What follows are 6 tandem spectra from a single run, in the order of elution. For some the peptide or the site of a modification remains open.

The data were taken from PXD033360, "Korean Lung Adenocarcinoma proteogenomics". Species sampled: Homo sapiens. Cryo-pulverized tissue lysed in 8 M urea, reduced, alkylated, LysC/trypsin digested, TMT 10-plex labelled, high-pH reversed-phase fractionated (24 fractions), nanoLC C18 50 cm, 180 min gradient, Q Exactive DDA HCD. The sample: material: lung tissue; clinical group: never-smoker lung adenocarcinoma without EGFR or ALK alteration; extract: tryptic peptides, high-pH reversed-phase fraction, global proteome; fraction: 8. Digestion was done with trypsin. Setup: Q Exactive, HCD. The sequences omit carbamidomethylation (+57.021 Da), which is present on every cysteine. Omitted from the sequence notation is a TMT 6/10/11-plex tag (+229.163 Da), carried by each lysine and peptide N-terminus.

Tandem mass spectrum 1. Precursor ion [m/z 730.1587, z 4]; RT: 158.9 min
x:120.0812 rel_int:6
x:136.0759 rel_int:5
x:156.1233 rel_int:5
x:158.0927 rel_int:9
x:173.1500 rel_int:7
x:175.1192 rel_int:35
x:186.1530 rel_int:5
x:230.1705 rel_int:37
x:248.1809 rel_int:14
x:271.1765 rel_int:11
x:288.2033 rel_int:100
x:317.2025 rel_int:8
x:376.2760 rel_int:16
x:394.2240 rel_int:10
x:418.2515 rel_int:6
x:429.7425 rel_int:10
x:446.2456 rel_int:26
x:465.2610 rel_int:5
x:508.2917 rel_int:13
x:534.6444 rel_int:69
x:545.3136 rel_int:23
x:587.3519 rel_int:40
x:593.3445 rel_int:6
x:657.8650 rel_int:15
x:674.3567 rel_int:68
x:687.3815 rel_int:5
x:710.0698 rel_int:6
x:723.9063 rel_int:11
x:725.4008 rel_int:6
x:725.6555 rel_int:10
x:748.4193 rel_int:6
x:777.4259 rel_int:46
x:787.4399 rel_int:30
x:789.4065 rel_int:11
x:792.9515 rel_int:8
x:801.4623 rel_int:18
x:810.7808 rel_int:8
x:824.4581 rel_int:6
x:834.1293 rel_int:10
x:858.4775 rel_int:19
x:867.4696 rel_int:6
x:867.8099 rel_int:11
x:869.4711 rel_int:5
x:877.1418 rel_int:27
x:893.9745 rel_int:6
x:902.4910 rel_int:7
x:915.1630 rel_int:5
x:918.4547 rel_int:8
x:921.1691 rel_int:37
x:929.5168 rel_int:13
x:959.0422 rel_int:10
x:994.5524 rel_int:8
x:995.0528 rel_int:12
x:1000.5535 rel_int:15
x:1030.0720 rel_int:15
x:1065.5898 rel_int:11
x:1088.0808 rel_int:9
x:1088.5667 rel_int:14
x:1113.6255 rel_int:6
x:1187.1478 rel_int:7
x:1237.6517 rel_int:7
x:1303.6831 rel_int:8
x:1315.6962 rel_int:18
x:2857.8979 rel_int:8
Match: SEVELAAALSDKRGLESDVAELR via the M+1 peak - 0.99
Bond coverage: 17 of 22; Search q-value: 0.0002; Organism: Homo sapiens
Marked peaks:
m/z 158.0927: y1-NH3
m/z 175.1192: y1
m/z 230.1705: whole tag
m/z 271.1765: y2-NH3
m/z 288.2033: y2
m/z 317.2025: b1
m/z 418.2515: a2
m/z 446.2456: b2
m/z 534.6444: y12(3+)
m/z 545.3136: b3
m/z 587.3519: y5
m/z 674.3567: b4
m/z 710.0698: b16(3+)
m/z 725.4008: parent-H2O(4+)
m/z 725.6555: parent-NH3(4+)
m/z 748.4193: y19(3+)
m/z 777.4259: b18(3+)
m/z 787.4399: b5
m/z 789.4065: y7
m/z 792.9515: y12-NH3(2+)
m/z 801.4623: y12(2+)
m/z 824.4581: y21(3+)
m/z 834.1293: b20(3+)
m/z 858.4775: b6
m/z 867.4696: y22(3+)
m/z 867.8099: y22(3+) 13C
m/z 877.1418: b21(3+)
m/z 893.9745: y14-NH3(2+)
m/z 902.4910: y14(2+)
m/z 918.4547: y8
m/z 929.5168: b7
m/z 959.0422: y15(2+)
m/z 994.5524: y16(2+)
m/z 995.0528: y16(2+) 13C
m/z 1000.5535: b8
m/z 1030.0720: y17(2+)
m/z 1065.5898: y18(2+)
m/z 1088.5667: y10
m/z 1315.6962: b11

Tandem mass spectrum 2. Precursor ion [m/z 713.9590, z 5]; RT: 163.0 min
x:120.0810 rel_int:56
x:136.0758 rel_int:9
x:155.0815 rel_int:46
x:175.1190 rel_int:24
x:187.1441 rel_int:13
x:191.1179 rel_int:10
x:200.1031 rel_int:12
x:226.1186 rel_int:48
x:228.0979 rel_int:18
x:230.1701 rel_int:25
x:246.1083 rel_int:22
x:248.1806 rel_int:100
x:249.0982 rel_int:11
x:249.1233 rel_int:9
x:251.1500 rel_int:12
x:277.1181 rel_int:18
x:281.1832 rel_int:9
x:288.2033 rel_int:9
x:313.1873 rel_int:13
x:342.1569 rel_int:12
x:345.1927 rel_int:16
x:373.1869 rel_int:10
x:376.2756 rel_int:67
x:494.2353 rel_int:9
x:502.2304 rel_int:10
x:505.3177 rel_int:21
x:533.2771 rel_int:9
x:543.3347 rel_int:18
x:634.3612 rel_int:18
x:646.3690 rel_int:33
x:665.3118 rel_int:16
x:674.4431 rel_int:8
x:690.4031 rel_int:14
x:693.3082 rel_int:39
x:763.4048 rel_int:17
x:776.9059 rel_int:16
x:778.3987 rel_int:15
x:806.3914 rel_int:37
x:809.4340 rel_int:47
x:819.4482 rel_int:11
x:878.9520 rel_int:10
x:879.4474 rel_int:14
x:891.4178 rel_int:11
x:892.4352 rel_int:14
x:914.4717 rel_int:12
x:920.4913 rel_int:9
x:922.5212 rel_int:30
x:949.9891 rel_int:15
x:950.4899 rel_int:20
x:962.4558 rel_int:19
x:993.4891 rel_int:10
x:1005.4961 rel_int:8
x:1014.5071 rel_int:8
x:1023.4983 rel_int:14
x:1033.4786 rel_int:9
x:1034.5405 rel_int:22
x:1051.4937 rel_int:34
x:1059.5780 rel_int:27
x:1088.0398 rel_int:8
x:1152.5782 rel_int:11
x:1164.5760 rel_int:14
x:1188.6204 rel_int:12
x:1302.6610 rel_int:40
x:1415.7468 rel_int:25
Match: SGTICSSELPGAFEAAGFHLNEHLYNMIIR via the M+2 peak - 0.99
Bond coverage: 17 of 29; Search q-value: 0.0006; Organism: Homo sapiens
Marked peaks:
m/z 120.0810: imm F
m/z 136.0758: imm Y
m/z 175.1190: y1
m/z 200.1031: int(AAG)
m/z 226.1186: int(PGA)
m/z 230.1701: whole tag
m/z 288.2033: y2
m/z 342.1569: int(GFH)
m/z 373.1869: int(PGAF)
m/z 494.2353: int(HLNE)
m/z 502.2304: int(PGAFE)
m/z 646.3690: y5
m/z 776.9059: y12(2+)
m/z 809.4340: y6
m/z 878.9520: y14(2+)
m/z 879.4474: y14(2+) 13C
m/z 914.4717: y15(2+)
m/z 922.5212: y7
m/z 949.9891: y16(2+)
m/z 950.4899: y16(2+) 13C
m/z 1005.4961: y17-H2O(2+)
m/z 1014.5071: y17(2+)
m/z 1023.4983: a8
m/z 1033.4786: b8-H2O
m/z 1051.4937: b8
m/z 1059.5780: y8
m/z 1088.0398: y18(2+)
m/z 1164.5760: b9
m/z 1188.6204: y9
m/z 1302.6610: y10
m/z 1415.7468: y11

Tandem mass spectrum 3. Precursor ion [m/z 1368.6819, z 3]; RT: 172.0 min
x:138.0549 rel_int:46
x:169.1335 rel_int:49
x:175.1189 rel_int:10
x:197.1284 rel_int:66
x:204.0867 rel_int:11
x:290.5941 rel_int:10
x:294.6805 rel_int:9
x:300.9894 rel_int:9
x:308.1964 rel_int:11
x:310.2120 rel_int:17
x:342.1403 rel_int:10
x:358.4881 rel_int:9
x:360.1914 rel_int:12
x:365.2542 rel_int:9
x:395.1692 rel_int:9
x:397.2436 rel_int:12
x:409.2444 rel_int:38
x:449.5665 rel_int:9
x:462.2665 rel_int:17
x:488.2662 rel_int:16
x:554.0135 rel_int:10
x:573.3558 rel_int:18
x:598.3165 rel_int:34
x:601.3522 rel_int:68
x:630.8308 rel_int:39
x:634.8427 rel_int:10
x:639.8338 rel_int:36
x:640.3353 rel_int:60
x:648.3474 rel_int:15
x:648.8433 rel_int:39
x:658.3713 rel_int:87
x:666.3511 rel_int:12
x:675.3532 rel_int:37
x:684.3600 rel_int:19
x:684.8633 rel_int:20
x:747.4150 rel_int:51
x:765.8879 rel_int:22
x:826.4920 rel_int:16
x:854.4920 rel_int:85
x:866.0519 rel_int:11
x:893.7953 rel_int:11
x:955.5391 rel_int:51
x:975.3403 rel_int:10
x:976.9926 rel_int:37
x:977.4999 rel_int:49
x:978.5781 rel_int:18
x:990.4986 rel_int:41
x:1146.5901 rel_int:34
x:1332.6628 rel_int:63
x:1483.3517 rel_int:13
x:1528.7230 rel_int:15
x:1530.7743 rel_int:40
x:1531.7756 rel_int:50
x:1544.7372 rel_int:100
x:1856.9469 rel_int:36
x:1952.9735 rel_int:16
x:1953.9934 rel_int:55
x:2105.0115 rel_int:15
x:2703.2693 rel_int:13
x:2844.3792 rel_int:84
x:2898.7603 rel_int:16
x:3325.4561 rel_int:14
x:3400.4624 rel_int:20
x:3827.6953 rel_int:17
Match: SNGLGPVM[Oxidation]SGNTAYPVISCPPLTPDWGVQDVWSSLR via the M+1 peak - 0.80; or SNGLGPVMSGNTAYP[Oxidation]VISCPPLTPDWGVQDVWSSLR via the M+1 peak - 0.05; or anything else - 0.15
Same sequence; the site is what is uncertain.
Organism: Homo sapiens
Marked peaks under the best match:
m/z 175.1189: y1
m/z 308.1964: int(PPL)
m/z 310.2120: int(PVI)
m/z 360.1914: int(YPV)
m/z 397.2436: int(PVIS)
m/z 409.2444: int(PPLT)
m/z 462.2665: y4
m/z 488.2662: b3
m/z 573.3558: a4
m/z 601.3522: b4
m/z 648.3474: y5
m/z 658.3713: b5
m/z 747.4150: y6
m/z 826.4920: a7
m/z 854.4920: b7
m/z 976.9926: y17(2+)
m/z 977.4999: y17(2+) 13C
m/z 990.4986: y8
m/z 1146.5901: y10
m/z 1332.6628: y11
m/z 1530.7743: b14-CH4SO
m/z 1531.7756: b14-CH4SO 13C
m/z 1544.7372: y13
m/z 1952.9735: y17
m/z 1953.9934: y17 13C
m/z 2844.3792: y25

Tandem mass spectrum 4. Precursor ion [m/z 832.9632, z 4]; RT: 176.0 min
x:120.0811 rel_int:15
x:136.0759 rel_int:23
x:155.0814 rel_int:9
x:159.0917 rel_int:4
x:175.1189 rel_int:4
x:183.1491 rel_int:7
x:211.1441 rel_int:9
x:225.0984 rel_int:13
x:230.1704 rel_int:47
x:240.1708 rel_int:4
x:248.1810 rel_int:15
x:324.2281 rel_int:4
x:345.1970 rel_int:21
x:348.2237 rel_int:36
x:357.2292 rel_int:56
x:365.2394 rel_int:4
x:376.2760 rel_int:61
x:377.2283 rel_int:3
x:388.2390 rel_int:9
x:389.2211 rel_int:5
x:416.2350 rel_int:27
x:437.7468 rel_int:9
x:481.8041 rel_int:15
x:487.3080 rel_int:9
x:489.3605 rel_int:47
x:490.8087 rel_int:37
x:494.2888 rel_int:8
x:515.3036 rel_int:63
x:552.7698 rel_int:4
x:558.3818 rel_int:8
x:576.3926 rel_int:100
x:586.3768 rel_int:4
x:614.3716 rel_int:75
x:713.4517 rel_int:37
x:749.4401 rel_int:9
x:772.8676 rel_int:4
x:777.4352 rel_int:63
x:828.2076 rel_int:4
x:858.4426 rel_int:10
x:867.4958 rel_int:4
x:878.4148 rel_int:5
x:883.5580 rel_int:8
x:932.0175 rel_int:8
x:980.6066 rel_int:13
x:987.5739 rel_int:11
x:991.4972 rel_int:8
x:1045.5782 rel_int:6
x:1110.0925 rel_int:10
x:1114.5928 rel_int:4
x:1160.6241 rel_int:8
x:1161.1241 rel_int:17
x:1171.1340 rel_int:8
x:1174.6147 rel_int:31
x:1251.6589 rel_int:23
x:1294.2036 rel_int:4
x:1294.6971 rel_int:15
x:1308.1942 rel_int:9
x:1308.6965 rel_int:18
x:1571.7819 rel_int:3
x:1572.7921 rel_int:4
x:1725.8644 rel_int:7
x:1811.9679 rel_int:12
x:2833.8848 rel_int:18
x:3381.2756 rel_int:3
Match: DAVVYPILVEFTREVEEEPGIHSLK via the M+1 peak - 0.99
Bond coverage: 16 of 24; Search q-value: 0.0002; Organism: Homo sapiens
Marked peaks:
m/z 120.0811: imm F
m/z 136.0759: imm Y
m/z 155.0814: int(PG)
m/z 183.1491: int(PI-CO)
m/z 211.1441: int(PI)
m/z 225.0984: int(HS)
m/z 230.1704: whole tag
m/z 324.2281: int(PIL)
m/z 345.1970: b1
m/z 348.2237: y4-H2O(2+)
m/z 357.2292: y4(2+)
m/z 376.2760: y1
m/z 388.2390: a2
m/z 416.2350: b2
m/z 481.8041: y7-H2O(2+)
m/z 487.3080: a3
m/z 489.3605: y2
m/z 490.8087: y7(2+)
m/z 515.3036: b3
m/z 558.3818: y3-H2O
m/z 576.3926: y3
m/z 586.3768: a4
m/z 614.3716: b4
m/z 713.4517: y4
m/z 749.4401: a5
m/z 777.4352: b5
m/z 828.2076: parent-H2O(4+)
m/z 883.5580: y6
m/z 980.6066: y7
m/z 987.5739: b7
m/z 1045.5782: b16(2+)
m/z 1110.0925: b17(2+)
m/z 1114.5928: y17(2+)
m/z 1171.1340: y18(2+)
m/z 1174.6147: b18(2+)
m/z 1251.6589: b20(2+)
m/z 1308.1942: b21(2+)
m/z 1308.6965: b21(2+) 13C

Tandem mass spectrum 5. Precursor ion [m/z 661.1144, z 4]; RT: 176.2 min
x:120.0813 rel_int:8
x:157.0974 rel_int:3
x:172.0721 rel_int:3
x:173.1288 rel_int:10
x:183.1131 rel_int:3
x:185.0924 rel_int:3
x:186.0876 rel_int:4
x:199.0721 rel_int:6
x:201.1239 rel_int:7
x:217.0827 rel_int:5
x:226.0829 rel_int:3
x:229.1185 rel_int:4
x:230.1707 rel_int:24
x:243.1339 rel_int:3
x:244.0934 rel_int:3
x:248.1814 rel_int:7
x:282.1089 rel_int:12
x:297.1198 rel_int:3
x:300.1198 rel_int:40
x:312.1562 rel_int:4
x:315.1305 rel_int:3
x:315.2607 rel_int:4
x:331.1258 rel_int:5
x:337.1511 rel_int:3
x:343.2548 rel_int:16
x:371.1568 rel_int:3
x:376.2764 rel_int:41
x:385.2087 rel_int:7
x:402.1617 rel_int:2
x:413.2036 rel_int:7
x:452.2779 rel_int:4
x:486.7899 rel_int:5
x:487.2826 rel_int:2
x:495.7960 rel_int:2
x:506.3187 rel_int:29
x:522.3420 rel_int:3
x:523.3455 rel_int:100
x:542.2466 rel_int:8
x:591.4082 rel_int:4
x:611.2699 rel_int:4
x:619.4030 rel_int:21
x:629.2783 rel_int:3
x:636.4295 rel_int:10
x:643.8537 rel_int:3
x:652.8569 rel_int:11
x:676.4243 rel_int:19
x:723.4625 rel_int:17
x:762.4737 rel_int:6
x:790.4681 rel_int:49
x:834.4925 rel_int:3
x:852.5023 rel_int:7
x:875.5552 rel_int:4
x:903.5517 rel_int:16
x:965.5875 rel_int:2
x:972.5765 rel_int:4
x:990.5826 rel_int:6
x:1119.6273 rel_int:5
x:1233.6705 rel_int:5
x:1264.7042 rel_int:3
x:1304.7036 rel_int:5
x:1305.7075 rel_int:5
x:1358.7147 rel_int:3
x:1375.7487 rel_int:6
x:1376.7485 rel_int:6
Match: LYIGNLSENAAPSDLESIFK via the M+2 peak - 0.99
Bond coverage: 17 of 19; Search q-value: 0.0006; Organism: Homo sapiens
Marked peaks:
m/z 120.0813: imm F
m/z 157.0974: int(PS-CO)
m/z 172.0721: int(GN)
m/z 173.1288: int(LS-CO)
m/z 183.1131: int(LS-H2O)
m/z 185.0924: int(PS)
m/z 186.0876: int(NA)
m/z 199.0721: int(SE-H2O)
m/z 201.1239: int(LS)
m/z 217.0827: int(SE)
m/z 226.0829: int(EN-H2O)
m/z 229.1185: int(DL)
m/z 230.1707: whole tag
m/z 243.1339: int(LE)
m/z 244.0934: int(EN)
m/z 282.1089: int(PSD-H2O)
m/z 297.1198: int(ENA-H2O)
m/z 300.1198: int(PSD)
m/z 315.1305: int(ENA)
m/z 315.2607: a1
m/z 331.1258: int(SEN)
m/z 343.2548: b1
m/z 371.1568: int(APSD)
m/z 376.2764: y1
m/z 402.1617: int(SENA)
m/z 413.2036: int(PSDL)
m/z 506.3187: b2
m/z 523.3455: y2
m/z 542.2466: int(PSDLE)
m/z 591.4082: a3
m/z 619.4030: b3
m/z 629.2783: int(PSDLES)
m/z 636.4295: y3
m/z 676.4243: b4
m/z 723.4625: y4
m/z 762.4737: a5
m/z 790.4681: b5
m/z 834.4925: y5-H2O
m/z 852.5023: y5
m/z 875.5552: a6
m/z 903.5517: b6
m/z 965.5875: y6
m/z 972.5765: b7-H2O
m/z 990.5826: b7
m/z 1119.6273: b8
m/z 1233.6705: b9
m/z 1264.7042: y9
m/z 1304.7036: b10
m/z 1305.7075: b10 13C
m/z 1358.7147: b11-NH3
m/z 1375.7487: b11
m/z 1376.7485: b11 13C

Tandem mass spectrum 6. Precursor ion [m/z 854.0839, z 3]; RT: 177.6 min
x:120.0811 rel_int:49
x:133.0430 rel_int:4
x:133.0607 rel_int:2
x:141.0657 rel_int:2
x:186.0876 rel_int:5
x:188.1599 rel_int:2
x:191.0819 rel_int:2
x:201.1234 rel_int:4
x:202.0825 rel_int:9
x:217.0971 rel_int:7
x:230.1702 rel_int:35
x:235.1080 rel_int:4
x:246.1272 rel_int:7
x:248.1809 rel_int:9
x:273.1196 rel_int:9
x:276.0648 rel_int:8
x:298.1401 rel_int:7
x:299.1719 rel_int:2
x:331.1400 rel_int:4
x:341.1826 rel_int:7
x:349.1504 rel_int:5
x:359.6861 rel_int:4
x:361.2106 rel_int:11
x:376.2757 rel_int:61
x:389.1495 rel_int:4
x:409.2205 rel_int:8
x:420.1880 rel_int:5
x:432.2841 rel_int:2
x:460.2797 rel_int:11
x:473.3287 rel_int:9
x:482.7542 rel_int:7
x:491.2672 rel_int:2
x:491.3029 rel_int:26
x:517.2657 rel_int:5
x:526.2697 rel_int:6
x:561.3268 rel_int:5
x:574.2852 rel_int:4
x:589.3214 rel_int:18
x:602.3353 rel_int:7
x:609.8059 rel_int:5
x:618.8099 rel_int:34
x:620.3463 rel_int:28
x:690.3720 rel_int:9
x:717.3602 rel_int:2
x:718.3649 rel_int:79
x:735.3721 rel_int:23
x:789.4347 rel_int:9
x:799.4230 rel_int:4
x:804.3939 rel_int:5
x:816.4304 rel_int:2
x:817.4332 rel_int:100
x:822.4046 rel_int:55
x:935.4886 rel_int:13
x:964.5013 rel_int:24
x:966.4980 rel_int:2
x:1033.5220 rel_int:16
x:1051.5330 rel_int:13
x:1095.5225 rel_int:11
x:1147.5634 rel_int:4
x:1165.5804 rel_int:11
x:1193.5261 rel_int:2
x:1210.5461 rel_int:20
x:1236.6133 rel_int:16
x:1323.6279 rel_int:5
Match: MVEEVFSNAIDCLSDEDK via the M+1 peak - 0.99
Bond coverage: 17 of 17; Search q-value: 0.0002; Organism: Homo sapiens
Marked peaks:
m/z 120.0811: imm F
m/z 133.0430: imm C(cam)
m/z 186.0876: int(NA)
m/z 201.1234: int(LS)
m/z 202.0825: int(SN)
m/z 217.0971: int(FS-H2O)
m/z 230.1702: whole tag
m/z 235.1080: int(FS)
m/z 273.1196: int(SNA)
m/z 276.0648: int(DC)
m/z 299.1719: int(NAI)
m/z 331.1400: int(FSN-H2O)
m/z 349.1504: int(FSN)
m/z 361.2106: b1
m/z 376.2757: y1
m/z 389.1495: int(IDC)
m/z 420.1880: int(FSNA)
m/z 432.2841: a2
m/z 460.2797: b2
m/z 491.3029: y2
m/z 561.3268: a3
m/z 589.3214: b3
m/z 602.3353: y3-H2O
m/z 620.3463: y3
m/z 690.3720: a4
m/z 717.3602: y4-H2O
m/z 718.3649: b4
m/z 735.3721: y4
m/z 789.4347: a5
m/z 799.4230: b5-H2O
m/z 804.3939: y5-H2O
m/z 817.4332: b5
m/z 822.4046: y5
m/z 935.4886: y6
m/z 964.5013: b6
m/z 1033.5220: b7-H2O
m/z 1051.5330: b7
m/z 1095.5225: y7
m/z 1147.5634: b8-H2O
m/z 1165.5804: b8
m/z 1193.5261: y8-NH3
m/z 1210.5461: y8
m/z 1236.6133: b9
m/z 1323.6279: y9